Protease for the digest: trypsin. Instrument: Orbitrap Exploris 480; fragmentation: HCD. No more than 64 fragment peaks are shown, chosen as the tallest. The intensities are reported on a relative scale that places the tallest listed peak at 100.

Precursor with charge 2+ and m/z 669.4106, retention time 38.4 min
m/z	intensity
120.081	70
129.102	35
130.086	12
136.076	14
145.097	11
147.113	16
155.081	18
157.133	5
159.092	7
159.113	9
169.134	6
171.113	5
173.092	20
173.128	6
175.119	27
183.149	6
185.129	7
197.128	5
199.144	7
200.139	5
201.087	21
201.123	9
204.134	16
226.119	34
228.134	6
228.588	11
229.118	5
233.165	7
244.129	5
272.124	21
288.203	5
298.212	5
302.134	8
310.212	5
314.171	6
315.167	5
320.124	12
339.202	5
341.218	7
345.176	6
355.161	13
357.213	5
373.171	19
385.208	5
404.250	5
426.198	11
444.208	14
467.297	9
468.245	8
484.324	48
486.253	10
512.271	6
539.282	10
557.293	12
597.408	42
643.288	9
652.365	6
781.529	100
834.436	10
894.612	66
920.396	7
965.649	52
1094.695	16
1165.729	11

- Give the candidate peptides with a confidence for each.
  ATAEALLALPVLR, probability 99%

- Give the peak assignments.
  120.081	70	?
129.102	35	?
130.086	12	?
136.076	14	?
145.097	11	a2
147.113	16	?
155.081	18	b2-18
157.133	5	internal AL-28
159.092	7	?
159.113	9	?
169.134	6	internal PV-28
171.113	5	?
173.092	20	b2
173.128	6	?
175.119	27	y1
183.149	6	?
185.129	7	internal AL
197.128	5	internal PV
199.144	7	?
200.139	5	?
201.087	21	internal AE
201.123	9	?
204.134	16	?
226.119	34	b3-18
228.134	6	?
228.588	11	?
229.118	5	?
233.165	7	?
244.129	5	b3
272.124	21	internal AEA
288.203	5	y2
298.212	5	internal ALL
302.134	8	internal TAE
310.212	5	internal LPV
314.171	6	internal EAL
315.167	5	?
320.124	12	?
339.202	5	?
341.218	7	?
345.176	6	a4
355.161	13	b4-18
357.213	5	?
373.171	19	b4
385.208	5	internal AEAL
404.250	5	?
426.198	11	b5-18
444.208	14	b5
467.297	9	y4-17
468.245	8	?
484.324	48	y4
486.253	10	?
512.271	6	?
539.282	10	b6-18
557.293	12	b6
597.408	42	y5
643.288	9	?
652.365	6	b7-18
781.529	100	y7
834.436	10	?
894.612	66	y8
920.396	7	?
965.649	52	y9
1094.695	16	y10
1165.729	11	y11

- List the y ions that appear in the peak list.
  y1, y2, y4, y5, y7, y8, y9, y10 and y11.